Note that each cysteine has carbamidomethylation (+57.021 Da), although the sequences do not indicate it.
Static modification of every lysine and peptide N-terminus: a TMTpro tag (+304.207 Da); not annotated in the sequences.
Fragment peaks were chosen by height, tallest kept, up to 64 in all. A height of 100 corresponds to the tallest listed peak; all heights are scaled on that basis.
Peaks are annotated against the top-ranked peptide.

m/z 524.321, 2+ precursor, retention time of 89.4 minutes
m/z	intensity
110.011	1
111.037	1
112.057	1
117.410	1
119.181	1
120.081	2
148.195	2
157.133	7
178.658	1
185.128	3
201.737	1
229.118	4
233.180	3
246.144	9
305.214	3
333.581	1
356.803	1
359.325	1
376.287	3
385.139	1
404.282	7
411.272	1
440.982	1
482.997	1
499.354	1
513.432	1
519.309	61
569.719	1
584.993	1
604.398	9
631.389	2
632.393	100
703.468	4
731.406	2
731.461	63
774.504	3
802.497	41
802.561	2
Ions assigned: 246.14 y2 +IN; 404.28 b1 +V; 519.31 b2 +D; 632.39 b3 +I; 731.46 b4 +V; 802.50 b5 +A; 229.12 y2-NH3; 376.29 a1; 604.40 a3; 703.47 a4; 774.50 a5; 157.13 internal AI-CO; 185.13 internal AI; 305.21 cleaved tag
ID: VDIVAIN (probable, 95%)
Elemental formula: C41[13C]7H83N9[15N]2O14 | Calculated monoisotopic mass: 1046.6297 Da | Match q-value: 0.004 | Species: Homo sapiens | Order not fixed by the main ion series: I6-N7

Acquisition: The origin of the sample is Homo sapiens. Proteins were cut into peptides with trypsin. For these measurements the instrument was Orbitrap Exploris 480 and fragmentation was done by HCD.